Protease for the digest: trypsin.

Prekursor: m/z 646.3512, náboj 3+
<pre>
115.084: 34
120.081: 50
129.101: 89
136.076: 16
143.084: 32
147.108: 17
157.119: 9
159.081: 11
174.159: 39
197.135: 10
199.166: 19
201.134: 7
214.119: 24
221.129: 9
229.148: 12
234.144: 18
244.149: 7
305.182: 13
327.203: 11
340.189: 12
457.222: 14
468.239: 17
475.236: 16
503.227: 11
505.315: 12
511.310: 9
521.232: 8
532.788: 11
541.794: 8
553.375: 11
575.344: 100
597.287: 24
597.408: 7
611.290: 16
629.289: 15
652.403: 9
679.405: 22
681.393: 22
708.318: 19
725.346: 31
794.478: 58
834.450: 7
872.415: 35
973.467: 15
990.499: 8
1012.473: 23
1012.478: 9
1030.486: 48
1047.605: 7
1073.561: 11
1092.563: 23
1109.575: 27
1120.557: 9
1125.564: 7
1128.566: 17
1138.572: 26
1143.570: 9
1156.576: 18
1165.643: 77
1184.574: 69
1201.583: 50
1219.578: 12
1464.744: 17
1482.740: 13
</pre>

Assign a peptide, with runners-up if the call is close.
#1 AAALKPELLGTFQEYASK	near certain, 99%

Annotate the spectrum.
129.10  y1-H2O
794.48  b8
120.08  Imm-F
1030.49  y9
872.42  y7
115.08  a2
143.08  b2
725.35  y6
597.29  y5
214.12  b3
1012.47  y9-H2O
681.39  b7
708.32  y6-NH3
234.14  y2
1464.74  y13-H2O
136.08  Imm-Y
973.47  y8
1482.74  y13
305.18  y3
340.19  internal-PEL
327.20  b4
1143.57  y10
1125.56  y10-H2O